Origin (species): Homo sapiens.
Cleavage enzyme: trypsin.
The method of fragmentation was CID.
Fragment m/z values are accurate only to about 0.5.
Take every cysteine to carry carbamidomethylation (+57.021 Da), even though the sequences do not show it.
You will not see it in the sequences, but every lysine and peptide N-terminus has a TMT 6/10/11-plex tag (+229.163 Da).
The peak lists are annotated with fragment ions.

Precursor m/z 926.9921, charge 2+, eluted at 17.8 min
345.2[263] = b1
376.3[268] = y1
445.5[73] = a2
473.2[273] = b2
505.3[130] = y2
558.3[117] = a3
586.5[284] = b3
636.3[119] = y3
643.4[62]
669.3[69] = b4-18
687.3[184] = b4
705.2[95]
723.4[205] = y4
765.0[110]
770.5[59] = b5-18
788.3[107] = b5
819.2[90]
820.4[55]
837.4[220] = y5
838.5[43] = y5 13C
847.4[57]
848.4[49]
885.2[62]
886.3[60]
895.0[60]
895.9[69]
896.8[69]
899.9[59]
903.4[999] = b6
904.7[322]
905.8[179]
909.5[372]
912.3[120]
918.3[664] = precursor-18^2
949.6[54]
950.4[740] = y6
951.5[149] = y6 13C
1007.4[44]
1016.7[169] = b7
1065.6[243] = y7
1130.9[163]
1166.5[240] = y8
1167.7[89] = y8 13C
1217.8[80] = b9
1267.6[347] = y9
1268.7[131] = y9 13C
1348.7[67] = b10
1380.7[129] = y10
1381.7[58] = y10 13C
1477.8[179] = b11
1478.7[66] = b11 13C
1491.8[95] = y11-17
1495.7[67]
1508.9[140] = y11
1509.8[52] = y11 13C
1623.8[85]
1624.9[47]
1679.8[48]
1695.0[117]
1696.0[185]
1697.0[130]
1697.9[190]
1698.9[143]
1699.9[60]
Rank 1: DQLTTDLNSMEK
Assignment confidence: 99%
Modifications: only the fixed ones
Theoretical neutral mass: 1851.9654 Da
Precursor mass error: +2.3 ppm
Matched intensity: 69%
Cleavages seen: 11 of 11
Organism: Homo sapiens
Neutral mass: 1851.970 Da
Order not shown by the fragments: none